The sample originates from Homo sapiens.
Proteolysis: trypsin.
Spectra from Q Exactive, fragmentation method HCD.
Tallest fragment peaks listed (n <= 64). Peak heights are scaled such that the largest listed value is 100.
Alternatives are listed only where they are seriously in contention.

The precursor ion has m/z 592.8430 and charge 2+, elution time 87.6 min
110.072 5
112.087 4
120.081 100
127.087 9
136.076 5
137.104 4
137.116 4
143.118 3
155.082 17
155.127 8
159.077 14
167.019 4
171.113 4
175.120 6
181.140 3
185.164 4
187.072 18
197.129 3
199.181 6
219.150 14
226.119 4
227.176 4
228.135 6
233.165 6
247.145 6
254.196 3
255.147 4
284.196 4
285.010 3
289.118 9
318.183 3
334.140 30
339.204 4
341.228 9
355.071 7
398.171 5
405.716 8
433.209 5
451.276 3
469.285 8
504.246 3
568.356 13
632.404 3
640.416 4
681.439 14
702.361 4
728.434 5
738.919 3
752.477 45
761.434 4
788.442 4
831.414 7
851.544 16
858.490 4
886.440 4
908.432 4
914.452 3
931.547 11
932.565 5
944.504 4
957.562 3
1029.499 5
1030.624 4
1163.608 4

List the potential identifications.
{"DAFVAIVQSVK[Label:13C(6)15N(2)]": "secure"}

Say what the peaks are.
[(155.127, "y1"), (254.196, "y2"), (341.228, "y3"), (469.285, "y4"), (568.356, "y5"), (681.439, "y6"), (752.477, "y7"), (851.544, "y8"), (187.072, "b2"), (334.140, "b3"), (433.209, "b4"), (504.246, "b5"), (137.116, "y1-H2O"), (451.276, "y4-H2O"), (159.077, "a2"), (143.118, "internal-VA-CO"), (171.113, "internal-VA"), (219.150, "internal-FV-CO"), (228.135, "internal-VQ"), (247.145, "internal-FV"), (284.196, "internal-VAI"), (318.183, "internal-AFV"), (120.081, "Imm-F")]

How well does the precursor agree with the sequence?
The error is +1.9 ppm, given a calculated m/z of 592.8419.

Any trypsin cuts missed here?
Missed cleavages: none.